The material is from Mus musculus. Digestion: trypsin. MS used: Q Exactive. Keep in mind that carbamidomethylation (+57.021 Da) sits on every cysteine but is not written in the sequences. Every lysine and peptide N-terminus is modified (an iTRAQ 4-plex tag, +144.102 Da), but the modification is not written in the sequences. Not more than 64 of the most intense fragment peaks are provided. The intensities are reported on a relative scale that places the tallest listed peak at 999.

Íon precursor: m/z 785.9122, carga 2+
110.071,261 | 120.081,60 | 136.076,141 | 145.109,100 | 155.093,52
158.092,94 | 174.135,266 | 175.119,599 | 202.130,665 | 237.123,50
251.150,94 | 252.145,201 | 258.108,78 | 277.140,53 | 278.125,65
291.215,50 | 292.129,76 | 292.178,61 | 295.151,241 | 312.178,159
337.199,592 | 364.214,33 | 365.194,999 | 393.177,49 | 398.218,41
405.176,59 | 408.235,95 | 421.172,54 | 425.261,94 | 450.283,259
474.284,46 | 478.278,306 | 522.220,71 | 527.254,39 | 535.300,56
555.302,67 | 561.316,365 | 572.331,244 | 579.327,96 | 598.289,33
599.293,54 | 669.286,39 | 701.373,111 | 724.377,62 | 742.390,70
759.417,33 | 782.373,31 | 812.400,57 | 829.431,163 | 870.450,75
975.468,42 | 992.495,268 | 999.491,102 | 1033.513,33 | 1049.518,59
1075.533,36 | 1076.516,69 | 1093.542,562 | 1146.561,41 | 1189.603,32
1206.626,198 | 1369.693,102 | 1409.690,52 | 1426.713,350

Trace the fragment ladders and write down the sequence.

The neutral mass of the precursor (m/z 785.9122, 2+) is 1569.810 Da.

y ladder, read from the C-terminal end, beginning with water plus a proton (19.018):
y1 175.119: +156.101 = R
y2 312.178: +137.059 = H
y3 425.261: +113.083 = L/I
y4 572.331: +147.070 = F
y5 701.373: +129.042 = E
y6 829.431: +128.058 = Q
y7 992.495: +163.064 = Y
y8 1093.542: +101.047 = T
y9 1206.626: +113.084 = L/I
y10 1369.693: +163.067 = Y
MH+ - last y ion: 201.12 = G with the terminal +144.10

b fragments, read from the N-terminus, starting with one proton (1.007):
b1 202.130: +201.123 = G with the terminal +144.10
b2 365.194: +163.064 = Y
b3 478.278: +113.084 = L/I
b4 579.327: +101.049 = T
b5 742.390: +163.063 = Y
b6 870.450: +128.060 = Q
b7 999.491: +129.041 = E
b8 1146.561: +147.070 = F
Step from the final b ion to the whole peptide (MH+ - H2O): 406.25 = an unresolved gap

The matching peptide is GYITYQEFLHR; 1569.806 Da is its calculated mass. The masses do not tell L from I, so that choice is not read from the ladders.

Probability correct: 0.99
Annotated peaks:
* 365.194 = b2
* 202.130 = b1
* 175.119 = y1
* 337.199 = a2
* 1093.542 = y8
* 561.316 = b4-H2O
* 478.278 = b3
* 992.495 = y7
* 174.135 = a1
* 110.071 = immonium H
* 450.283 = a3
* 572.331 = y4
* 295.151 = y2-NH3
* 1206.626 = y9
* 829.431 = y6
* 312.178 = y2
* 136.076 = immonium Y
* 701.373 = y5
* 1369.693 = y10
* 999.491 = b7
* 145.109 = tag ion
* 579.327 = b4
* 408.235 = y3-NH3
* 158.092 = y1-NH3
* 251.150 = int(LH)
* 425.261 = y3
* 258.108 = int(QE)
* 292.129 = int(YQ)
* 870.450 = b6
* 522.220 = int(TYQE)
* 742.390 = b5
* 1076.516 = y8-NH3
* 555.302 = y4-NH3
* 724.377 = b5-H2O
* 120.081 = immonium F
* 405.176 = int(QEF)
* 812.400 = y6-NH3
* 421.172 = int(YQE)
* 393.177 = int(TYQ)
* 975.468 = y7-NH3
* 1146.561 = b8
* 398.218 = int(FLH)
* 1075.533 = y8-H2O
* 1189.603 = y9-NH3